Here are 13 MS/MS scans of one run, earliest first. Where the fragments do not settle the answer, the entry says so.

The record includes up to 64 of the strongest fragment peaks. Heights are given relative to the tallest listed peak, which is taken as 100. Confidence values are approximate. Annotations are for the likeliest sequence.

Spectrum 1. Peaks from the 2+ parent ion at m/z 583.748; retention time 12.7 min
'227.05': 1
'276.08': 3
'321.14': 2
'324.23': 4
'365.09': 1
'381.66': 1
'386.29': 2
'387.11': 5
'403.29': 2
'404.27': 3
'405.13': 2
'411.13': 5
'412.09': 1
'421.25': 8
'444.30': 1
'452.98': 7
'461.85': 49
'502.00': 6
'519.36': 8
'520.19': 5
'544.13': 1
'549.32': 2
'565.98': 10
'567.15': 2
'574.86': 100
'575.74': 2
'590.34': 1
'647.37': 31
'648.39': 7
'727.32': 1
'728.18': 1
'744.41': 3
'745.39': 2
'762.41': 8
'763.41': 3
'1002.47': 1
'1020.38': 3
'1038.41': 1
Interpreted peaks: 227.05 b2-H2O, 324.23 y5^2+, 387.11 b3-H2O, 404.27 y3, 405.13 b3, 461.85 y7^2+, 519.36 y8^2+, 520.19 b4, 574.86 p-H2O^2+, 647.37 y5, 648.39 y5 13C, 744.41 y6-H2O, 762.41 y6, 763.41 y6 13C, 1020.38 b8
Potential peptides:
- EDC[Carbamidomethyl]N[Deamidated]GWTRK 99%
Stretches of unproven order: G5-W6, T7-R8

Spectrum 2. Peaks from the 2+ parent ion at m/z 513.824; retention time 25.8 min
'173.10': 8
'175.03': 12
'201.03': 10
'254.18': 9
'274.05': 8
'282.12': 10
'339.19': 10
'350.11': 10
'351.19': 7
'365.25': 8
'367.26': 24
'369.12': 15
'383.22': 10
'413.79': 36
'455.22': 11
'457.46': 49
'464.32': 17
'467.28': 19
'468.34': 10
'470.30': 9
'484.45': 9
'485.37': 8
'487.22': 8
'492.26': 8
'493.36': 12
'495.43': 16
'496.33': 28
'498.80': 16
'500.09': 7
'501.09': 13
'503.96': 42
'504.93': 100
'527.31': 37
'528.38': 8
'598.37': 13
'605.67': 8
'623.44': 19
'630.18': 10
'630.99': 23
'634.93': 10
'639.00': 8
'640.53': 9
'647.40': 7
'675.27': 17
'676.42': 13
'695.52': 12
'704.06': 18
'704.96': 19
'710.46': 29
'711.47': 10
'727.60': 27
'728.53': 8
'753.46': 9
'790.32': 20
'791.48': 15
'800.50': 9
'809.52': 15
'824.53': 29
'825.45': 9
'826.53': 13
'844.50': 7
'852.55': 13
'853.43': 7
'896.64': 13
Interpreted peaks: 173.10 a2, 175.03 y1, 201.03 b2, 274.05 y2, 282.12 b3-H2O, 413.79 y7^2+, 457.46 y8^2+, 500.09 b5, 504.93 p-H2O^2+, 527.31 y4, 528.38 y4 13C, 623.44 y5-NH3, 640.53 y5, 710.46 y6-NH3, 711.47 y6-NH3 13C, 727.60 y6, 728.53 y6 13C, 753.46 b7, 809.52 y7-NH3, 826.53 y7, 852.55 b8, 853.43 b8 13C
Potential peptides:
- ISVSLPRVR 99%
Stretches of unproven order: P6-R7

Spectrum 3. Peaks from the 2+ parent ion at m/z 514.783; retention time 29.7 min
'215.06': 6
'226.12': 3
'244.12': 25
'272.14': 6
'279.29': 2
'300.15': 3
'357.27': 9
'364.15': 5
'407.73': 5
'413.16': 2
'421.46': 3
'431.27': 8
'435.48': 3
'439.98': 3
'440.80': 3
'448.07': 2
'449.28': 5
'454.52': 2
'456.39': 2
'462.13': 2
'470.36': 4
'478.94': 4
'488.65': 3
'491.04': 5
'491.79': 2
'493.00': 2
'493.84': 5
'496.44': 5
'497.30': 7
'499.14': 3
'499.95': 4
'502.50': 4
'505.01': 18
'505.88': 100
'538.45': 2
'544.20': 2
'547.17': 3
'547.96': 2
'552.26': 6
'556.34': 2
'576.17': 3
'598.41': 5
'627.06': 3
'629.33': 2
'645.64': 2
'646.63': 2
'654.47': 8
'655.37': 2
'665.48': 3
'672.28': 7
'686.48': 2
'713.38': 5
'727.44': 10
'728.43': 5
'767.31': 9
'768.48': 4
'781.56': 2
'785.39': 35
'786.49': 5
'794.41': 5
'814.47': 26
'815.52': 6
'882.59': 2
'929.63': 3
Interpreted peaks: 215.06 b2, 226.12 y2-H2O, 244.12 y2, 357.27 y3, 413.16 b4-H2O, 431.27 b4, 470.36 y4, 505.88 p-H2O^2+, 598.41 y5, 672.28 b6, 713.38 y6, 767.31 b7-H2O, 768.48 b7-H2O 13C, 785.39 b7, 786.49 b7 13C, 814.47 y7, 815.52 y7 13C, 882.59 b8
Potential peptides:
- VDTDQIIPK 99%
Stretches of unproven order: V1-D2

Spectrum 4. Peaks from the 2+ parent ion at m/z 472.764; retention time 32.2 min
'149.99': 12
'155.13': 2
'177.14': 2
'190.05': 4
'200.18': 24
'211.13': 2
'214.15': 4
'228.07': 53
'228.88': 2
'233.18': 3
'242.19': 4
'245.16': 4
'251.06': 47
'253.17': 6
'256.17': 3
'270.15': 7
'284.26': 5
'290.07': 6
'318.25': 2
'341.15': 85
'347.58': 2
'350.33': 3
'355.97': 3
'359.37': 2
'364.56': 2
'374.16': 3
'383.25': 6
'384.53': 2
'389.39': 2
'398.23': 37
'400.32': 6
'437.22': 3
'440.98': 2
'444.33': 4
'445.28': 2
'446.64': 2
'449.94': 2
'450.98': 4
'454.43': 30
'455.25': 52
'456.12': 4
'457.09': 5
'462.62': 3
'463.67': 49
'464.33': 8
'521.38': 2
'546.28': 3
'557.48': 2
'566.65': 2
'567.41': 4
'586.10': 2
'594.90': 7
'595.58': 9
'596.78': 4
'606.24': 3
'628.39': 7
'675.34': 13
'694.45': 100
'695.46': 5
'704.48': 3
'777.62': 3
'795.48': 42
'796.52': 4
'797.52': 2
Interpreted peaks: 149.99 y1, 242.19 a2, 251.06 y2, 253.17 b2-NH3, 270.15 b2, 398.23 b7^2+, 463.67 p-H2O^2+, 675.34 y6, 694.45 b6, 695.46 b6 13C, 795.48 b7, 796.52 b7 13C
Potential peptides:
- LRPDLVTM 98%
Stretches of unproven order: L1-R2, P3-V6

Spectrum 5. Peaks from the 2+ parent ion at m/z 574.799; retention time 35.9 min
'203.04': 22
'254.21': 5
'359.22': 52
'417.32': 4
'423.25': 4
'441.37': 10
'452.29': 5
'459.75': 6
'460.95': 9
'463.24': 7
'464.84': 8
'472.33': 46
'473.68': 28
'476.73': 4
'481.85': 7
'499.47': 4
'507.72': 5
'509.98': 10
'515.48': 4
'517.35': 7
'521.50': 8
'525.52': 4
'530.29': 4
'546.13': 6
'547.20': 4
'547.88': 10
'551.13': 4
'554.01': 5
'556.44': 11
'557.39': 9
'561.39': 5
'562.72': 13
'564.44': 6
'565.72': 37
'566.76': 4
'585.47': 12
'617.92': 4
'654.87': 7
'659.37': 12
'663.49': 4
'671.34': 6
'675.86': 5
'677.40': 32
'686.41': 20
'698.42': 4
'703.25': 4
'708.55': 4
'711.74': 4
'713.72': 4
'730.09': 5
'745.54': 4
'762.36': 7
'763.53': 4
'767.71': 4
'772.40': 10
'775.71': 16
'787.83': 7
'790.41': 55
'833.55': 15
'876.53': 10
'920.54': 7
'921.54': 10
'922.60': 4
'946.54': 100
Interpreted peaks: 203.04 y2, 359.22 y3, 417.32 y7^2+, 463.24 b4, 472.33 y4, 481.85 y8^2+, 565.72 p-H2O^2+, 585.47 y5, 659.37 b6-H2O, 677.40 b6, 686.41 y6, 772.40 b7-H2O, 790.41 b7, 833.55 y7, 946.54 b8
Potential peptides:
- GEEFTLIRPS 99%
Stretches of unproven order: G1-E2, P9-S10

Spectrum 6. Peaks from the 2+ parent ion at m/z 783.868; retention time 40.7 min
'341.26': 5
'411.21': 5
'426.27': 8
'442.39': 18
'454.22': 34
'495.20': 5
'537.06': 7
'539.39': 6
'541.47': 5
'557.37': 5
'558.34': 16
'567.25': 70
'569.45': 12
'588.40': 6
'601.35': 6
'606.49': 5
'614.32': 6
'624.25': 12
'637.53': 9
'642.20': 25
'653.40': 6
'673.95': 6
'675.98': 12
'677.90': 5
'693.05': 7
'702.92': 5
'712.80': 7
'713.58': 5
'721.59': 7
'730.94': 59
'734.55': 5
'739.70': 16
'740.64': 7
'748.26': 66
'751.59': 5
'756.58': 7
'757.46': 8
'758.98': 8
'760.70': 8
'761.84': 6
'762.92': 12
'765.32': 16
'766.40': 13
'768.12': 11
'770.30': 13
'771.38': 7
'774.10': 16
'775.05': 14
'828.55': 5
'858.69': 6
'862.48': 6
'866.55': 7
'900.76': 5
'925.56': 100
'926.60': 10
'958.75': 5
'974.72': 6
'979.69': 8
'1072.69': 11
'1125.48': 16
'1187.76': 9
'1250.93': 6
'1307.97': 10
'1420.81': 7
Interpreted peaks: 442.39 y4, 495.20 b4, 537.06 y10^2+, 541.47 y5, 614.32 a5, 624.25 b5-H2O, 642.20 b5, 675.98 y12^2+, 828.55 y8, 925.56 y9, 926.60 y9 13C, 1072.69 y10, 1125.48 b10, 1187.76 y11, 1420.81 b13
Potential peptides:
- SEYDFPGDDVPVVK 99%
Stretches of unproven order: S1-E2, G7-D9, P11-V13

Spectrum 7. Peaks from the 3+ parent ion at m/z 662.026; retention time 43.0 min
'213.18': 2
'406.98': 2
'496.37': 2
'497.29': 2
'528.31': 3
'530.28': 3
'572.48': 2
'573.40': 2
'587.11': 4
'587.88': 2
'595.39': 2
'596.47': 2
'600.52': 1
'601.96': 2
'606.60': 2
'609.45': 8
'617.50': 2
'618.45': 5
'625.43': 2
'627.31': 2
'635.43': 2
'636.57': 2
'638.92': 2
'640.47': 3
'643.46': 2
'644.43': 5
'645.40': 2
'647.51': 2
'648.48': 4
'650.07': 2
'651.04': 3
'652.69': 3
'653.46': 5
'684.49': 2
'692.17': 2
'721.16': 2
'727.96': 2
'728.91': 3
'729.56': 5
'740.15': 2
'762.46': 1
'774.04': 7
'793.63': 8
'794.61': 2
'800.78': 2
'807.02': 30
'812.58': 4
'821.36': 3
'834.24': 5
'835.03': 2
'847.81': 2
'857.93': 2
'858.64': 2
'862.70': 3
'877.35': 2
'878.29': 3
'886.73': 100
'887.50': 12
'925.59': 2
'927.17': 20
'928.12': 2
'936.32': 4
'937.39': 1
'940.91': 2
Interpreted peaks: 213.18 b2, 528.31 y5, 650.07 y11^2+, 651.04 b11^2+, 684.49 y6, 728.91 b12^2+, 793.63 y13^2+, 812.58 y7, 862.70 b15^2+, 886.73 y15^2+, 927.17 b16^2+ or y16-H2O^2+
Potential peptides:
- LVGEMREPFLQRPLGEL 99%
Stretches of unproven order: L1-V2, G3-E4, M5-R6, E7-L10, P13-G15, E16-L17

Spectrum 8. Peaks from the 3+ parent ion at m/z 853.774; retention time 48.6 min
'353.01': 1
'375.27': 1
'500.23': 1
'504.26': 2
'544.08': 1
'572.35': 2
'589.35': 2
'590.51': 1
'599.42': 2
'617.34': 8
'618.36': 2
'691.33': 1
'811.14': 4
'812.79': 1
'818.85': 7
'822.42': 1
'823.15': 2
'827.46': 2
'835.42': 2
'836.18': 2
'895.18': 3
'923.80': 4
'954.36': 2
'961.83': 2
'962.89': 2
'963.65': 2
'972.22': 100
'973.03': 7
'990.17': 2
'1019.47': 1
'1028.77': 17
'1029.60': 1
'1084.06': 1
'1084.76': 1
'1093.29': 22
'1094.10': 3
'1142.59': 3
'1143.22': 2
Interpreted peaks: 589.35 a6, 617.34 b6, 618.36 b6 13C, 811.14 y23^3+, 823.15 y15^2+, 895.18 y17^2+, 923.80 y18^2+, 972.22 y19^2+, 1028.77 y20^2+, 1093.29 y21^2+, 1142.59 y22^2+
Potential peptides:
- GAFVELPGGSTGLVHISEVADNYVK 90%
Stretches of unproven order: G1-A2, G9-S10, T11-K25

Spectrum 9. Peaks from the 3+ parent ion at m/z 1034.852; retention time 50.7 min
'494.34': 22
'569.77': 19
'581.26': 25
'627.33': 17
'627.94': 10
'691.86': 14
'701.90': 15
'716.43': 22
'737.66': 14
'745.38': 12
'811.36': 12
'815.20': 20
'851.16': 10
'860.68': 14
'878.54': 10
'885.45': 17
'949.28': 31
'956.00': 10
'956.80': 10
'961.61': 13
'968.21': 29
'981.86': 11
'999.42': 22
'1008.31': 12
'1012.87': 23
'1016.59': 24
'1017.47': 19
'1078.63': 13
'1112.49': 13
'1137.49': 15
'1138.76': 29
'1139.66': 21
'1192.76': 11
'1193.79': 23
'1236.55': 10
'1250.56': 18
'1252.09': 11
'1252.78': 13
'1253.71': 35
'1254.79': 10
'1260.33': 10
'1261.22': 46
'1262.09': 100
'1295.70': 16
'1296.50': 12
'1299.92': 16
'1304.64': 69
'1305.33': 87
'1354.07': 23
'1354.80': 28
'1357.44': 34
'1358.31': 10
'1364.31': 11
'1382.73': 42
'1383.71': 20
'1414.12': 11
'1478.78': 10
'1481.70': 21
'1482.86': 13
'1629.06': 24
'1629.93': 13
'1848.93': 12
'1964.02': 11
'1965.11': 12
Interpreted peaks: 860.68 y16^2+, 878.54 y8-NH3, 1008.31 y19-H2O^2+ or y9, 1192.76 y11, 1236.55 b13-NH3, 1253.71 b13, 1254.79 b13 13C, 1261.22 b26-H2O^2+, 1354.80 a14, 1382.73 b14, 1383.71 b14 13C, 1848.93 y17
Potential peptides:
- QSPSPIDGVTSSPEIGEDIAIIGM[Oxidation]AGRYPK selected as M+1 55%

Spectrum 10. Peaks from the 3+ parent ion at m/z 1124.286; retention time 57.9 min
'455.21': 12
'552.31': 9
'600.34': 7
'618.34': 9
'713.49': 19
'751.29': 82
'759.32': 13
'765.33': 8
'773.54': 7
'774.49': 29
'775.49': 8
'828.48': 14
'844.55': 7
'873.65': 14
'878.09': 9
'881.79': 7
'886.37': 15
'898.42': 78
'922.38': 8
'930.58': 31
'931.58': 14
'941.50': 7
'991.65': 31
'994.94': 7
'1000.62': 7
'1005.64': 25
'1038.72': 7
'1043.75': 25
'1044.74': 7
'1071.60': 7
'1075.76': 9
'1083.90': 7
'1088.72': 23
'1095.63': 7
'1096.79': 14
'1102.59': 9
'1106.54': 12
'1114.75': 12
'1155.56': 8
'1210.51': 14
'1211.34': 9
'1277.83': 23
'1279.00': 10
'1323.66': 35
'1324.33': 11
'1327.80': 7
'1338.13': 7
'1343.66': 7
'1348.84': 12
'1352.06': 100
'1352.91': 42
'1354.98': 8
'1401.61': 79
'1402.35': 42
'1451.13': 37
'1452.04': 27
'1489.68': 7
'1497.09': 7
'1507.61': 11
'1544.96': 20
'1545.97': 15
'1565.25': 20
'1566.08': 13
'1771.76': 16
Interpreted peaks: 552.31 b5-NH3 or y5-H2O, 618.34 b12^2+, 774.49 y7, 775.49 y7 13C, 873.65 y8, 881.79 y17^2+, 930.58 y9, 931.58 y9 13C, 994.94 y19^2+, 1005.64 b10-NH3 or y29^3+, 1043.75 y10, 1044.74 y10 13C, 1096.79 y21^2+, 1114.75 y11, 1210.51 y23^2+, 1277.83 y12, 1279.00 y12 13C, 1323.66 y25^2+, 1348.84 y13, 1352.06 y26^2+, 1401.61 y27^2+, 1451.13 y28^2+, 1507.61 y29^2+, 1544.96 y15, 1545.97 y15 13C, 1565.25 y30^2+
Potential peptides:
- QIDLVVGPEARGFIIGC[Carbamidomethyl]PVAYALGVGFAPVRK selected as M+1 25%
- QIDLVVGPEAR[Deamidated]GFIIGC[Carbamidomethyl]PVAYALGVGFAPVRK 10%
- Q[Deamidated]IDLVVGPEARGFIIGC[Carbamidomethyl]PVAYALGVGFAPVRK 5%

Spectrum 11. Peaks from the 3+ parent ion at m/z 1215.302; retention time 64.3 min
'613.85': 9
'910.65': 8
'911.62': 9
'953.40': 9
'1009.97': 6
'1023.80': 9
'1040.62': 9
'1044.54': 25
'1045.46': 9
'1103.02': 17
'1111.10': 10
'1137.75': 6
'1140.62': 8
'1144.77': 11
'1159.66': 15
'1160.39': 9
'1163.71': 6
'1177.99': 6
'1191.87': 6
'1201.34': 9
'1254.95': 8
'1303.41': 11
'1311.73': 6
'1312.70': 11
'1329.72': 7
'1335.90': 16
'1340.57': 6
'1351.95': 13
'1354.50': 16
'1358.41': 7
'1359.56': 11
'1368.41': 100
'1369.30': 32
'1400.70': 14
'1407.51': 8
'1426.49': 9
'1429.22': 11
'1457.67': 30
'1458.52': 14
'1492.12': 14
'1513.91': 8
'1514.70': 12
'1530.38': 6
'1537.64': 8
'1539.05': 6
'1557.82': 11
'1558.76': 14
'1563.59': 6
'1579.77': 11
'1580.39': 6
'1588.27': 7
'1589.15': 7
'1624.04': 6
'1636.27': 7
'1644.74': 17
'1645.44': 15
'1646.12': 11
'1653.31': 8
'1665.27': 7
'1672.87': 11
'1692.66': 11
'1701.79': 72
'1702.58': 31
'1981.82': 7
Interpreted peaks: 910.65 y8, 1023.80 y9, 1040.62 b11, 1044.54 y19^2+, 1137.75 y11, 1537.64 b29^2+, 1557.82 b15, 1588.27 b30^2+, 1636.27 y30^2+, 1644.74 b31^2+, 1665.27 y31^2+
Potential peptides:
- DVTGFVLGGHGDDM[Carbamidomethyl]VPLVRYSYAGGIPLETLIPK 10%
- DVTGFVLGGH[Carbamidomethyl]GDDMVPLVRYSYAGGIPLETLIPK 10%
- D[Carbamidomethyl]VTGFVLGGHGDDMVPLVRYSYAGGIPLETLIPK 5%
- DVTGFVLGGHGD[Carbamidomethyl]DMVPLVRYSYAGGIPLETLIPK 5%

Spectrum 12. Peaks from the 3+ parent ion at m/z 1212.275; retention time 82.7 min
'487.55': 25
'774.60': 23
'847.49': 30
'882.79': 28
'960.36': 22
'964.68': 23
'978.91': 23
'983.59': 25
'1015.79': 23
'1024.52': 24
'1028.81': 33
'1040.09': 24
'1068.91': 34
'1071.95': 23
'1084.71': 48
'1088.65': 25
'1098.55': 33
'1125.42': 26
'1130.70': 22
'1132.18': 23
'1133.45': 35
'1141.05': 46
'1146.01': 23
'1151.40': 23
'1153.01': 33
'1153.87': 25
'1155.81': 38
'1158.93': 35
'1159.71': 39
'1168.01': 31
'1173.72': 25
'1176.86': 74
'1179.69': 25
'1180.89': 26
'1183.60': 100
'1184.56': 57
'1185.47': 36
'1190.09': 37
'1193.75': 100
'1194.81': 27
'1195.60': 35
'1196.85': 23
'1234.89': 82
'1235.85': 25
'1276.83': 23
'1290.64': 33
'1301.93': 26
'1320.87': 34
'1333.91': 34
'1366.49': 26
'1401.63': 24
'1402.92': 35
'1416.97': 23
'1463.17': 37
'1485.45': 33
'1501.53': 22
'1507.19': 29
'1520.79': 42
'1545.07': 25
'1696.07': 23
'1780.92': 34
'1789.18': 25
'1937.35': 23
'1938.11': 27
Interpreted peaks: 487.55 y5, 774.60 y8, 960.36 y18^2+, 1015.79 y19-H2O^2+, 1024.52 y10 or y19^2+, 1028.81 b18-H2O^2+, 1155.81 b10, 1234.89 y12, 1235.85 y12 13C, 1290.64 y24^2+, 1333.91 y13, 1463.17 y14, 1485.45 y27^2+, 1501.53 b27-H2O^2+, 1520.79 y28^2+, 1545.07 y15-NH3
Potential peptides:
- NEITHADFQVVN[Deamidated]MSEDIEVEVPIHLTGEAIGVK 65%
- NEITHADFQVVNMSEDIEVEVPIHLTGEAIGVK selected as M+1 10%
- NEITHADFQ[Deamidated]VVNMSEDIEVEVPIHLTGEAIGVK 5%

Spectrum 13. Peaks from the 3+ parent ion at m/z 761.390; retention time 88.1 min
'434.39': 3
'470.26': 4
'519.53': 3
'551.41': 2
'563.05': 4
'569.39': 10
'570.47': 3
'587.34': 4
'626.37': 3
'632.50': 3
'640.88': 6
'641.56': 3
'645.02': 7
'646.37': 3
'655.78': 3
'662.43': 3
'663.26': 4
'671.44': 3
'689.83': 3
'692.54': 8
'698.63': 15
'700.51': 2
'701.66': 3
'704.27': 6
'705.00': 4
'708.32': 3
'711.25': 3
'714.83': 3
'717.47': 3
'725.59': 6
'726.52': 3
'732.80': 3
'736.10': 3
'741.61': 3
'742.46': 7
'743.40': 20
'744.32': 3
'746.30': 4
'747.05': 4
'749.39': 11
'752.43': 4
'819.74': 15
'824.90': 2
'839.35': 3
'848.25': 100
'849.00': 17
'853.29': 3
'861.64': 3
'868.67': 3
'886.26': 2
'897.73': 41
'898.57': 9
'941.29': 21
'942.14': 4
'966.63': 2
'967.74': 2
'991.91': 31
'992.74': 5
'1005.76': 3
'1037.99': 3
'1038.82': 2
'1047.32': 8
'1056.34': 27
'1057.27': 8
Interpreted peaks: 569.39 b6-H2O, 570.47 b6-H2O 13C, 587.34 b6, 819.74 y16^2+, 848.25 y17^2+, 897.73 y18^2+, 941.29 y19^2+, 991.91 y20^2+, 1056.34 y21^2+
Potential peptides:
- AVETSVGELDGVSAVHVN[Deamidated]LEAGK 70%

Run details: Sample from Bacillus subtilis subsp. subtilis str. 168. Recorded for this sample: strain: 168 trp+; material: cells (intracellular proteins); extract: Lys-C digest; method: LTQ Orbitrap Elite, CID. Fragment ions were generated by CID. Fragment tolerance: 0.5 m/z.